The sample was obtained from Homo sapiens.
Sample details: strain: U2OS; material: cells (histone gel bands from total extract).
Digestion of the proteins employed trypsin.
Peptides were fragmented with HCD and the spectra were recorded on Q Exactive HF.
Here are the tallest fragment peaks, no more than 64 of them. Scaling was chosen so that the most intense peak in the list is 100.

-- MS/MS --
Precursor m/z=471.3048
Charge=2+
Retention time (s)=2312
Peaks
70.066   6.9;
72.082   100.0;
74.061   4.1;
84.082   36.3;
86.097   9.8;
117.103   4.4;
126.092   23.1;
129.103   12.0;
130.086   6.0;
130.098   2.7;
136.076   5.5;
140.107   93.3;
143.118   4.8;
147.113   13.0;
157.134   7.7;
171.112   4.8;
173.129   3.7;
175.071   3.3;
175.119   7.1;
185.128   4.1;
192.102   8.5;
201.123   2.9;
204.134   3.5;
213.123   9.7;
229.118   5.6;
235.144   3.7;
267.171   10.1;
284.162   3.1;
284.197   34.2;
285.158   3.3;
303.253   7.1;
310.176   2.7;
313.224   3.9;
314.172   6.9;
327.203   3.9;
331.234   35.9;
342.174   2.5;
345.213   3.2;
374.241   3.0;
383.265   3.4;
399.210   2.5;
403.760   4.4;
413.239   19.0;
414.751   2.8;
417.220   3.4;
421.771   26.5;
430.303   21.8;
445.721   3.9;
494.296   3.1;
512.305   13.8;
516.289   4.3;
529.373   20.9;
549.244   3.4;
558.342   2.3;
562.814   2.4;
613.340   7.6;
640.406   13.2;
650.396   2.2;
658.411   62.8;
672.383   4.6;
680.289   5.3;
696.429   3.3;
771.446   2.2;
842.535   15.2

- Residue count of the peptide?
  Peptide length = 7 residues.

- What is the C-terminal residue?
  Lysine (K)

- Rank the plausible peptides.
  VK[Propionyl]EVVK[Propionyl]K - strong, 90%

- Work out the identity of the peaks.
  147.113 y1
331.234 y2
430.303 y3
529.373 y4
658.411 y5
842.535 y6
421.771 y6^2
284.197 b2
413.239 b3
512.305 b4
129.103 y1-18
130.086 y1-17
313.224 y2-18
640.406 y5-18
267.171 b2-17
494.296 b4-18
201.123 internal EV-28
229.118 internal EV
314.172 internal K[Propionyl]E
383.265 internal VVK[Propionyl]
72.082 immonium V
84.082 immonium K-17

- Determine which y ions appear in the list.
  y1, y2, y3, y4, y5 and y6.